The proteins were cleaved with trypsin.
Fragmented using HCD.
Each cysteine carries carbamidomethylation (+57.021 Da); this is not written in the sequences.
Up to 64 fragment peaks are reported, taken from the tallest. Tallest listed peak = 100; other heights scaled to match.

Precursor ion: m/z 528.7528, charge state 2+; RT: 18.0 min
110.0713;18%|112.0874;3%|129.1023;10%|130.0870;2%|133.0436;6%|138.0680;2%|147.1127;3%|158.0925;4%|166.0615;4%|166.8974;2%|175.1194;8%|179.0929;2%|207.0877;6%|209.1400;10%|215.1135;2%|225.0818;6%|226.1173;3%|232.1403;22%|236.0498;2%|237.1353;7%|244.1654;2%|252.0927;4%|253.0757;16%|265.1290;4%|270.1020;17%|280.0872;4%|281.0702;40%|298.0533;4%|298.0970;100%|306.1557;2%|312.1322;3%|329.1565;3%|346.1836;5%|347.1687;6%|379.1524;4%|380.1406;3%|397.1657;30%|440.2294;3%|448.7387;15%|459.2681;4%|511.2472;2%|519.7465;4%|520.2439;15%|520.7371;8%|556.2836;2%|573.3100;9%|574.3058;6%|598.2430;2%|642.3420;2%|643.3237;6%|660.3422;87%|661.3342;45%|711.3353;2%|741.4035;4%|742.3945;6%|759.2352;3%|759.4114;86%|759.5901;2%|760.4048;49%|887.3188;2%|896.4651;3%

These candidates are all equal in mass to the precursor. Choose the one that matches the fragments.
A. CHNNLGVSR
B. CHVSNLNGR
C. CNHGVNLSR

B
Compare the matched b and y ions: 5 for A, 12 for B and 3 for C.

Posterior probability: 99%
Annotation:
110.07 immonium H
112.09 immonium R-NH3
133.04 a1
158.09 y1-NH3
175.12 y1
209.14 int(HV-CO)
215.11 y2-NH3
232.14 y2
237.14 int(HV)
270.10 a2
280.09 b2-H2O
298.10 b2
329.16 y3-NH3
346.18 y3
379.15 b3-H2O
397.17 b3
440.23 y8-NH3 2+
448.74 y8 2+
459.27 y4
519.75 precursor-H2O 2+
520.24 precursor-NH3 2+
556.28 y5-NH3
573.31 y5
598.24 b5
660.34 y6
741.40 y7-H2O
759.41 y7
896.47 y8